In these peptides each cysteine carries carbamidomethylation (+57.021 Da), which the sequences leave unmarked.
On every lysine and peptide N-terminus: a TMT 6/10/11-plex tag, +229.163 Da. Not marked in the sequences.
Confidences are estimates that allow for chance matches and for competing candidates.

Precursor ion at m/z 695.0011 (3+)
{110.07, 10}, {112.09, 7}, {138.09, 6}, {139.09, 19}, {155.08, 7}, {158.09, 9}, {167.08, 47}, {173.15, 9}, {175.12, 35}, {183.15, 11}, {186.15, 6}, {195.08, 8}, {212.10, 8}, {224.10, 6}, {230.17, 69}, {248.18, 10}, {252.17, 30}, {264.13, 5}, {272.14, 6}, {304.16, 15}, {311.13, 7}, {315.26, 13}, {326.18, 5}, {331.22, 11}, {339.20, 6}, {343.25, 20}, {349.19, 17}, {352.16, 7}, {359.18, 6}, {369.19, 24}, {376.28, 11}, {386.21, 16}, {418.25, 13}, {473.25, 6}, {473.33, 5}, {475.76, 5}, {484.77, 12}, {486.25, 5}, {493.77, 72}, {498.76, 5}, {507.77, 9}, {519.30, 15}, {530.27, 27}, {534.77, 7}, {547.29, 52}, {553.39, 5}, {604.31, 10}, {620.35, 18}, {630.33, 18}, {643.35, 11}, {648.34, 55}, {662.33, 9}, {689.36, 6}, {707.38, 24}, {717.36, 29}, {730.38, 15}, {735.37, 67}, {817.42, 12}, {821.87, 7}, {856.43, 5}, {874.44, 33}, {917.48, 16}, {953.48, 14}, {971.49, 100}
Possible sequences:
- TSETSIS[Phospho]PPGSSIGSPNR: high, 98%
Modifications: phosphorylation on S7
Elemental formula: C80[13C]4H141N23[15N]O35P
Calculated mass: 2081.9833 Da
Mass error: -0.9 ppm
Explained intensity: 64%
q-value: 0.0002
Stretches of unproven order: I6-S7, P16-N17
Interpreted peaks:
- y10, 971.49
- tag ion, 230.17
- b5, 735.37
- b4, 648.34
- b3, 547.29
- y1, 175.12
- y9, 874.44
- b5-H2O, 717.36
- y5, 530.27
- a5, 707.38
- y3-NH3, 369.19
- a4, 620.35
- b4-H2O, 630.33
- b7-H3PO4, 917.48
- y3, 386.21
- a3, 519.30
- y7, 730.38
- y10-H2O, 953.48
- b2, 418.25
- y8, 817.42
- b1, 331.22
- y6, 643.35
- y1-NH3, 158.09
- PN internal, 212.10
- imm(R-NH3), 112.09
- y11^2, 534.77
- PG internal, 155.08
- y2-NH3, 272.14
- y4, 473.25
- y10^2, 486.25
- y9-H2O, 856.43

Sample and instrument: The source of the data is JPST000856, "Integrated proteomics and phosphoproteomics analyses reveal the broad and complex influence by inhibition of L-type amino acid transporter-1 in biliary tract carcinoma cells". Organism(s): Homo sapiens. The sample: strain: HuCCT1; material: biliary tract cancer cells; extract: IMAC phosphopeptide enrichment. Digestion: trypsin. MS/MS acquired on Q Exactive.